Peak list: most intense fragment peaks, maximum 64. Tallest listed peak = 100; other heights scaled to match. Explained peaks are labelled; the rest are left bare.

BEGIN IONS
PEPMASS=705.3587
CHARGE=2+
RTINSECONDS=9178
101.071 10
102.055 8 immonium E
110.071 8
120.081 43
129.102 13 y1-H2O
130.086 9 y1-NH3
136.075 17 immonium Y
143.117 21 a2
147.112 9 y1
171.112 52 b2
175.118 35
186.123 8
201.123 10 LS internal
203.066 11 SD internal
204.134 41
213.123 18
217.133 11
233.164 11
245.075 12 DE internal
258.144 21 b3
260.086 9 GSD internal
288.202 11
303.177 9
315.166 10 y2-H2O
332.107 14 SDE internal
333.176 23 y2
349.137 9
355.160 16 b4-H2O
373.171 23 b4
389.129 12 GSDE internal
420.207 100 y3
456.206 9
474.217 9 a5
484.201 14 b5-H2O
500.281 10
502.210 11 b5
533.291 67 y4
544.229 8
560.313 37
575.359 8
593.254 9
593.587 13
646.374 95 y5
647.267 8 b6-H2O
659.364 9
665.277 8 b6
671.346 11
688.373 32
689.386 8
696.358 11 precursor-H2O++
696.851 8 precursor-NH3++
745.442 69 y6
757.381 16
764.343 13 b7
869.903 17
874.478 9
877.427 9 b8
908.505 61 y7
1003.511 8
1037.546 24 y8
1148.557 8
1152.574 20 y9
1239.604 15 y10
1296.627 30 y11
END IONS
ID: LGSDEYVLLSE[+57.0215]K
ID confidence: favoured
Alternative assignments: LGSDEYVLLSEK[+57.0215] (outside chance)
The site of the modification is ambiguous.

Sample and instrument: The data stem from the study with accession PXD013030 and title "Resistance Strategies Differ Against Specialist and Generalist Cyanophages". The sample: organism: Synechococcus; treatment: cyanophage infection. The sample was digested using trypsin. How were the spectra acquired? On Q Exactive, using HCD.